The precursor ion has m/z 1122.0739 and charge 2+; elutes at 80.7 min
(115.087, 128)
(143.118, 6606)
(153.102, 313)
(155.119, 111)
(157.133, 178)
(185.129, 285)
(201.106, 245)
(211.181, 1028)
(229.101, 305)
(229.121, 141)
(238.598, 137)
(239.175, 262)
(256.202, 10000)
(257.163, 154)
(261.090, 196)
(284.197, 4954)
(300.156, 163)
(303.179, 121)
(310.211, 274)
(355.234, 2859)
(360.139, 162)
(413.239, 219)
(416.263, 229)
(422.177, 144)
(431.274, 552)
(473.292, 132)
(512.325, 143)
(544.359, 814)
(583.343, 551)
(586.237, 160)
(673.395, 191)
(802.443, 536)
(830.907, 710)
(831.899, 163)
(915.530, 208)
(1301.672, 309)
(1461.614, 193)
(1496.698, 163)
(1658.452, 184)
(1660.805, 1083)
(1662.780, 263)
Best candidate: (cam)-LLALDPMMEQEIEEIRQK (0.70); else other (0.30)
Observed mass: 2242.133 Da
Peaks accounted for:
  143.118 a1
  157.133 internal-LA-CO
  185.129 internal-LA
  201.106 internal-PM-CO
  229.101 internal-PM
  229.121 internal-LD
  256.202 a2
  257.163 y2-H2O
  261.090 internal-ME
  284.197 b2
  300.156 internal-ALD
  355.234 b3
  360.139 internal-PMM
  413.239 internal-LALD
  431.274 y3
  544.359 y4
  583.343 b5
  673.395 y5
  802.443 y6
  830.907 y13++
  915.530 y7
  1301.672 y10
  1660.805 y13

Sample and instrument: Sample origin: Homo sapiens. The sample: strain: HEK293T; material: cells; genotype: control shRNA; extract: anti-FLAG immunoprecipitation. Peptides were generated by digestion with trypsin. Fragment spectra were generated by HCD and measured on Q Exactive.